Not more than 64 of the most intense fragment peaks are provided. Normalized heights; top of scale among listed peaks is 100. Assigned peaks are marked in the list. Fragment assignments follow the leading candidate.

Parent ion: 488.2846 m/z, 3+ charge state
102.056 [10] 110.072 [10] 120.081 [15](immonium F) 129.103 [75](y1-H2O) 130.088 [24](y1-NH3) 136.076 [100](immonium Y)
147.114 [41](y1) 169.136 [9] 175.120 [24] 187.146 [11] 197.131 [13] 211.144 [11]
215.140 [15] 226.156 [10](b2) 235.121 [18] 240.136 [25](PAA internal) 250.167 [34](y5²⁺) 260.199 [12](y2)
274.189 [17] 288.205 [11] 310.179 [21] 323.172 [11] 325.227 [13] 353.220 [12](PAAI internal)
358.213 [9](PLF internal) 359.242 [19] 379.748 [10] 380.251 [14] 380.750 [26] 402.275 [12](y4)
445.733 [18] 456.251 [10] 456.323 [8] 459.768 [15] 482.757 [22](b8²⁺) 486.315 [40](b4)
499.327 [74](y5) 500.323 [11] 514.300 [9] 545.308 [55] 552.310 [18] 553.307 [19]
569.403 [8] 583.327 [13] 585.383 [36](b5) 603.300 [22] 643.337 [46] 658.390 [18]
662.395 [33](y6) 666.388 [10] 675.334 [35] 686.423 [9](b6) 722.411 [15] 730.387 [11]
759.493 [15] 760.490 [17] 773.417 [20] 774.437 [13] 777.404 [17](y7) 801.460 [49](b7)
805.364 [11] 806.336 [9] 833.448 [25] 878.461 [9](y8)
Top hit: KPLFVTDYPAAIK
Estimated confidence: secure, 99%
Alternatives: none close
PTMs: none
Monoisotopic mass: 1461.8232 Da
Precursor mass error: +6.0 ppm
Share of listed intensity explained: 48%
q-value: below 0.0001
Source protein: Asparagine--tRNA ligase (asnS, A0A8S0VW59)
Position in protein: 349-361
Organism: Acididesulfobacillus acetoxydans
Observed mass: 1461.832 Da
Order not fixed by the main ion series: K1-P2, L3-F4

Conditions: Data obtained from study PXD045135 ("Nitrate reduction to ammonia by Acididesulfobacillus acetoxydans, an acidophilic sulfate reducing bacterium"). Material from Acididesulfobacillus acetoxydans was analysed. Conditions of this sample: strain: DSM 29876; material: cells; medium: anoxic basal medium with glycerol and yeast extract; time: mid-exponential phase; treatment: nitrate as electron acceptor (20 mM nitrate). The protease used was trypsin. Measured on Orbitrap Exploris 480 (HCD).